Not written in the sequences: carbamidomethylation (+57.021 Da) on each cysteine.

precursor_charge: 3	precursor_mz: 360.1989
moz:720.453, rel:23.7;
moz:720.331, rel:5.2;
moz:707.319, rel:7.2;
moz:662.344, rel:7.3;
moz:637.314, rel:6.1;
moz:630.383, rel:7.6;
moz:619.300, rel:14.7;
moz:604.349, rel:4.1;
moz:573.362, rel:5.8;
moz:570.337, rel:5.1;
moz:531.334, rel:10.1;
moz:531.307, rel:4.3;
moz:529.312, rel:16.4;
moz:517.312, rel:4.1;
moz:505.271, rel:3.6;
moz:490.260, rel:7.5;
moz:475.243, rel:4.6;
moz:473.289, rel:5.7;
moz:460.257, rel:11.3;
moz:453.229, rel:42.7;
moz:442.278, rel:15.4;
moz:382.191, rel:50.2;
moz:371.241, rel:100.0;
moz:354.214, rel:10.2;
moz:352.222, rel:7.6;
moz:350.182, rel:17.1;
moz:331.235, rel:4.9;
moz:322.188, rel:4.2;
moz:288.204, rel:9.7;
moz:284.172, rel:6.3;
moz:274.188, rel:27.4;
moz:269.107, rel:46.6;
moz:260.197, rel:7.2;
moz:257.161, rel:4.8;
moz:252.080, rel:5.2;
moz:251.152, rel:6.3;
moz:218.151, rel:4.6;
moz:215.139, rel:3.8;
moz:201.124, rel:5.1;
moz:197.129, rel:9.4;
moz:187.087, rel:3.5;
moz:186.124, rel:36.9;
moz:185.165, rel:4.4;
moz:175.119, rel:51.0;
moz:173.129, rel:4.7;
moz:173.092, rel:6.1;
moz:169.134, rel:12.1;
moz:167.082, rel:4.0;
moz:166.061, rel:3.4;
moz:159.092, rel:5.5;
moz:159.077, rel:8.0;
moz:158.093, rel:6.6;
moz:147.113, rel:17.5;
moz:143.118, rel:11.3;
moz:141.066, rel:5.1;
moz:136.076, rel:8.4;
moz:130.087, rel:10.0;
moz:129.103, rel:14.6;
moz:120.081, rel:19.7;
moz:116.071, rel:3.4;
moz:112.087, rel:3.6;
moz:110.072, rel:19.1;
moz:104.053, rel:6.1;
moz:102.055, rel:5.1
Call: MHLAPSAPVR
Estimated confidence: secure
Protein: Uncharacterized protein (Tb03.48K5.840, Q582N1) | Residues: 327-336 | Order taken from the database: M1-H2
Annotated peaks:
| m/z | ion |
|---|---|
| 104.053 | immonium M |
| 110.072 | immonium H |
| 112.087 | immonium R-NH3 |
| 141.066 | SA-H2O internal |
| 158.093 | y1-NH3 |
| 159.077 | SA internal |
| 169.134 | PV-CO internal |
| 175.119 | y1 |
| 186.124 | y3^2 |
| 197.129 | PV internal |
| 251.152 | HL internal |
| 257.161 | y2-NH3 |
| 269.107 | b2 |
| 274.188 | y2 |
| 322.188 | HLA internal |
| 354.214 | y3-NH3 |
| 371.241 | y3 |
| 382.191 | b3 |
| 442.278 | y4 |
| 453.229 | b4 |
| 529.312 | y5 |
| 619.300 | b6-H2O |
| 637.314 | b6 |

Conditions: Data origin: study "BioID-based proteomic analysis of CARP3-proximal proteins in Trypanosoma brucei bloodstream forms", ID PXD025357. The sample was prepared from Trypanosoma brucei. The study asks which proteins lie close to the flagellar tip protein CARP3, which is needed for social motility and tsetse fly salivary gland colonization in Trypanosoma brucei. Conditions of this sample: material: cells; time: bloodstream form. Protein cleavage by trypsin. Instrument: Q Exactive. Fragment m/z values are singly charged equivalents where a charge could be assigned, and as recorded otherwise.